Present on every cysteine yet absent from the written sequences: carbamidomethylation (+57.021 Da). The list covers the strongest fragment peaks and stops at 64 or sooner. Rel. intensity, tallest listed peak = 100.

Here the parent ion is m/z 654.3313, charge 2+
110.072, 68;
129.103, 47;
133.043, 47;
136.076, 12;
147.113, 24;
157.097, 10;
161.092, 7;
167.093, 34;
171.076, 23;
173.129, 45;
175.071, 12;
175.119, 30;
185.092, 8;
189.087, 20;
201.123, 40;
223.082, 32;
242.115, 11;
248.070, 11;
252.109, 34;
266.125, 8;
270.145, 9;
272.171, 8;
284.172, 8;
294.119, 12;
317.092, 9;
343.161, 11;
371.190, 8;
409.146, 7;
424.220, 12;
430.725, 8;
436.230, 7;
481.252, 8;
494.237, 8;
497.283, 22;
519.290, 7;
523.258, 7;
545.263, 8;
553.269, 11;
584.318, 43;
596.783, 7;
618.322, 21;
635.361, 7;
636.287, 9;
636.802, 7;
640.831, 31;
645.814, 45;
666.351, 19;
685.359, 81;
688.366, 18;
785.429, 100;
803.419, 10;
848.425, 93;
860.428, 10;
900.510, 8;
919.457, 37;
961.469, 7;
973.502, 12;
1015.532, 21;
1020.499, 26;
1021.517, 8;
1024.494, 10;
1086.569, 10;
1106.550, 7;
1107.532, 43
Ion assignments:
* 175.119 = y1
* 272.171 = y2
* 497.283 = y4
* 584.318 = y5
* 685.359 = y6
* 848.425 = y7
* 919.457 = y8
* 1020.499 = y9
* 1107.532 = y10
* 201.123 = b2
* 545.263 = y10-H2O(2+)
* 270.145 = b3-H2O
* 371.190 = b4-H2O
* 173.129 = a2
* 645.814 = p-NH3(2+)
* 136.076 = Y immonium
Peptide call: VTSTAYTSPQPR
Certainty: confident
Elemental formula: C56H90N16O20
Theoretical neutral mass: 1306.6517 Da
Precursor error: -2.8 ppm
Share of listed intensity explained: 40%
Observed mass: 1306.648 Da
Stretches of unproven order: V1-T2, P9-Q10

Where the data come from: Taxonomy: Homo sapiens. Recorded for this sample: run type: fraction series; strain: MHCC97H; material: cells; health: hepatocellular carcinoma; method: Q Exactive, data-dependent LC-MS/MS; fraction: fraction 22. Fragmentation was done with HCD.